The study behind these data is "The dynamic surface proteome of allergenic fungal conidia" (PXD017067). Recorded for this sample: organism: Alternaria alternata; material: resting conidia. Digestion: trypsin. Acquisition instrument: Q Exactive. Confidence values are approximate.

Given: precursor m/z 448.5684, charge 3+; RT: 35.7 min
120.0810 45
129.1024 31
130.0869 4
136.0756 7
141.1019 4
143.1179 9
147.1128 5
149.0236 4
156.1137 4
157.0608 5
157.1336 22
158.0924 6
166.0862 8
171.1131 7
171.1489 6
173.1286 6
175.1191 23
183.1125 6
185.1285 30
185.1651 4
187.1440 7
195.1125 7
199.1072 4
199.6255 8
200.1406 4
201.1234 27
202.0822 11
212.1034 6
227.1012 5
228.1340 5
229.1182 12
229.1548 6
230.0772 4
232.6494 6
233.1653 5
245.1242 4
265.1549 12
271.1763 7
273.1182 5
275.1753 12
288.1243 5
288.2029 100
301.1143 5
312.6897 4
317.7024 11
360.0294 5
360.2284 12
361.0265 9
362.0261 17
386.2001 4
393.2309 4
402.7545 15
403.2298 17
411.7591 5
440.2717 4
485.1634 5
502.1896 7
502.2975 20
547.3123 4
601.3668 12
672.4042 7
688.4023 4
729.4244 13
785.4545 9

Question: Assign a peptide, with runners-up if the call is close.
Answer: SNADNLGAVVDLR
Reliability: almost certain, 99%

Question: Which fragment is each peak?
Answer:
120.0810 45 ?
129.1024 31 ?
130.0869 4 ?
136.0756 7 ?
141.1019 4 ?
143.1179 9 ?
147.1128 5 ?
149.0236 4 ?
156.1137 4 ?
157.0608 5 ?
157.1336 22 ?
158.0924 6 y1-NH3
166.0862 8 ?
171.1131 7 ?
171.1489 6 ?
173.1286 6 ?
175.1191 23 y1
183.1125 6 ?
185.1285 30 ?
185.1651 4 ?
187.1440 7 ?
195.1125 7 ?
199.1072 4 ?
199.6255 8 ?
200.1406 4 ?
201.1234 27 ?
202.0822 11 b2
212.1034 6 ?
227.1012 5 ?
228.1340 5 internal-GAV
229.1182 12 ?
229.1548 6 ?
230.0772 4 ?
232.6494 6 ?
233.1653 5 ?
245.1242 4 a3
265.1549 12 ?
271.1763 7 y2-NH3
273.1182 5 b3
275.1753 12 ?
288.1243 5 ?
288.2029 100 y2
301.1143 5 internal-NAD
312.6897 4 ?
317.7024 11 ?
360.0294 5 ?
360.2284 12 ?
361.0265 9 ?
362.0261 17 ?
386.2001 4 y3-NH3
393.2309 4 ?
402.7545 15 ?
403.2298 17 y3
411.7591 5 ?
440.2717 4 ?
485.1634 5 b5-NH3
502.1896 7 b5
502.2975 20 y4
547.3123 4 ?
601.3668 12 y5
672.4042 7 y6
688.4023 4 ?
729.4244 13 y7
785.4545 9 ?

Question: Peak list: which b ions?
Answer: b2, b3 and b5.

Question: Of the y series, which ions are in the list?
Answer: y1, y2, y3, y4, y5, y6 and y7.

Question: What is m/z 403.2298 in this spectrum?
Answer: Identity of m/z 403.2298: y3 - the last 3 residues (DLR), charge 1+.

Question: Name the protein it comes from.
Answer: UTP--glucose-1-phosphate uridylyltransferase (AA0117_g7352, A0A177DF97, Alternaria alternata), residues 263 to 275; the same sequence is also encoded elsewhere (other genes: 2).